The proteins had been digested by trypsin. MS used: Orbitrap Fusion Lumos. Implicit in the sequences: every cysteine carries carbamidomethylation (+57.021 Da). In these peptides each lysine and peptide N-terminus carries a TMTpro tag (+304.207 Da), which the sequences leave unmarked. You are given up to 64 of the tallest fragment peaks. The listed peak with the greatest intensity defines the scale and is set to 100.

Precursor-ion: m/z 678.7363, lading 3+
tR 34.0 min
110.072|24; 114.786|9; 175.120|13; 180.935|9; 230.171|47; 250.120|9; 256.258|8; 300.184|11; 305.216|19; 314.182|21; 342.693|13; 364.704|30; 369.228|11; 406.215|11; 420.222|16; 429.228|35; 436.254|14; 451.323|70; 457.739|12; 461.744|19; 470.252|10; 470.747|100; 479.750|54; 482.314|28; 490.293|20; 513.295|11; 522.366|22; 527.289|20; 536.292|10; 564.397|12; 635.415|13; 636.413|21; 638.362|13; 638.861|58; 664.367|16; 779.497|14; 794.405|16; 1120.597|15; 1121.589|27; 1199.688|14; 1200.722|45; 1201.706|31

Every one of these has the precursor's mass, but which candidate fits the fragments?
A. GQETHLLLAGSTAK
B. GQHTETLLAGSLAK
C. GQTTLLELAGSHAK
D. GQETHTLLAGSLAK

B

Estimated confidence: 0.99
Peaks accounted for: 451.32 (y1), 522.37 (y2), 779.50 (y5), 482.31 (y7++), 490.29 (b2), 314.18 (b3++), 364.70 (b4++), 429.23 (b5++), 479.75 (b6++), 536.29 (b7++), 420.22 (b5-H2O++), 470.75 (b6-H2O++), 527.29 (b7-H2O++), 110.07 (imm(H)), 305.22 (intact tag)